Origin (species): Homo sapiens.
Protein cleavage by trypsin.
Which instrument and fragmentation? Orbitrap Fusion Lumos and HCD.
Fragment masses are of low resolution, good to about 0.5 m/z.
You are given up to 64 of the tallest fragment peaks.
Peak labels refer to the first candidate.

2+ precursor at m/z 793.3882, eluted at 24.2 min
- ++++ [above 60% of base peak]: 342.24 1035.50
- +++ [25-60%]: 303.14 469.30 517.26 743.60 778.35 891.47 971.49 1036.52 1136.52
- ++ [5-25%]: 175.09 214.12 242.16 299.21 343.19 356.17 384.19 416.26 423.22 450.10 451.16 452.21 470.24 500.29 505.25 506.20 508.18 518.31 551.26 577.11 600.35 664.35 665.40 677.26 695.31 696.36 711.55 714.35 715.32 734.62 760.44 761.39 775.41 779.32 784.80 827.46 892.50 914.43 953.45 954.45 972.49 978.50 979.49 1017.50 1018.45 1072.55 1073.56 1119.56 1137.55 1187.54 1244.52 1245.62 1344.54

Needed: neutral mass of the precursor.
1584.762 Da, obtained as 2 × (m/z − 1.00728).

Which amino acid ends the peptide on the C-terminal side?
Arginine, i.e. R.

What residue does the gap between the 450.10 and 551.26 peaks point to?
The two peaks differ by 101.16; this matches threonine (T), residue mass 101.05.

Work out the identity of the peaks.
ion	m/z
y1 +R	175.09
y2 +Q	303.14
y3 +L	416.26
y4 +T	517.26
y5 +M(+15.99)	664.35
y6 +N	778.35
y7 +L	891.47
y8 +S	978.50
y9 +G	1035.50
y10 +T	1136.52
y12 +GC(+47.98)	1344.54
b2 +IK	242.16
b3 +G	299.21
b4 +C(+47.98)	450.10
b5 +T	551.26
b7 +GS	695.31
y4-NH3	500.29
y6-H2O	760.44
y6-NH3	761.39
y9-H2O	1017.50
y9-NH3	1018.45
y10-NH3	1119.56
b7-H2O	677.26
a2	214.12
y5 13C	665.40
b7 13C	696.36
y6 13C	779.32
y7 13C	892.50
y8 13C	979.49
y9 13C	1036.52
y10 13C	1137.55

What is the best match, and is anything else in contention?
IKGC(+47.98)TGSLNM(+15.99)TLQR
Confidence in the match: 0.90

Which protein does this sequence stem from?
PDZ and LIM domain protein 5 (PDLIM5, Q96HC4), residues 70 to 83.

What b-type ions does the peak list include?
b2, b3, b4, b5 and b7.

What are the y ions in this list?
y1, y2, y3, y4, y5, y6, y7, y8, y9, y10 and y12.

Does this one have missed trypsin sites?
The number of missed sites is 1: after K2.